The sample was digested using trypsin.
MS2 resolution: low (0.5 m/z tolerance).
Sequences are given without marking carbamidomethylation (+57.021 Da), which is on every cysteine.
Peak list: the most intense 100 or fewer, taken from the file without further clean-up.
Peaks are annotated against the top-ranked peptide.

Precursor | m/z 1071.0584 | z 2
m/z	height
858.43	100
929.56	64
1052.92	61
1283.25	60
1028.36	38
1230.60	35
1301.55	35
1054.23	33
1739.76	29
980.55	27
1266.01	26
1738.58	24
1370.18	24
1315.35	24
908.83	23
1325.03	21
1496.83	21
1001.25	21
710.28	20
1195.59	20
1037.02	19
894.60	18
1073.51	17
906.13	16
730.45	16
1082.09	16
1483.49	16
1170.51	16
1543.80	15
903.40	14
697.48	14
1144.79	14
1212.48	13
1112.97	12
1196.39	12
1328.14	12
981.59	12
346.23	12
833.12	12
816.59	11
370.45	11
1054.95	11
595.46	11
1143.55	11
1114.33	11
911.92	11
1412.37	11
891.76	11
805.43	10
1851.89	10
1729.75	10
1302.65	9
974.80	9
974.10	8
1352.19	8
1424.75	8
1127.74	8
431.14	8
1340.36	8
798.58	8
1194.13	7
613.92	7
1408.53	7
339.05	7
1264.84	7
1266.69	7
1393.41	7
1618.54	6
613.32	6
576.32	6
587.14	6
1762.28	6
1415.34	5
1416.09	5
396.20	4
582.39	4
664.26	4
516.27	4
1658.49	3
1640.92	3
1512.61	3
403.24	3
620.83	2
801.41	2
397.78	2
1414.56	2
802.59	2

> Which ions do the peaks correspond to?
{"403.24": "y3", "516.27": "y4", "587.14": "y5", "730.45": "y6", "801.41": "y7", "858.43": "y8", "929.56": "y9", "1028.36": "y10", "1143.55": "y11", "1230.60": "y12", "1301.55": "y13", "1414.56": "y14", "1543.80": "y15", "1729.75": "y17", "1212.48": "b12", "1340.36": "b14", "1738.58": "b18", "1851.89": "b19", "1640.92": "y16-H2O", "710.28": "b7-NH3", "980.55": "b10-H2O", "1195.59": "b12-NH3", "1266.69": "b13-NH3", "981.59": "b10-H2O iso1", "1196.39": "b12-NH3 iso1", "1302.65": "y13 iso1", "1739.76": "b18 iso1"}

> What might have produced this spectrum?
ALINADELASDVAGAE[Methyl]ALLDR (prob. 90%)

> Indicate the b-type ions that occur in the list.
b12, b14, b18 and b19.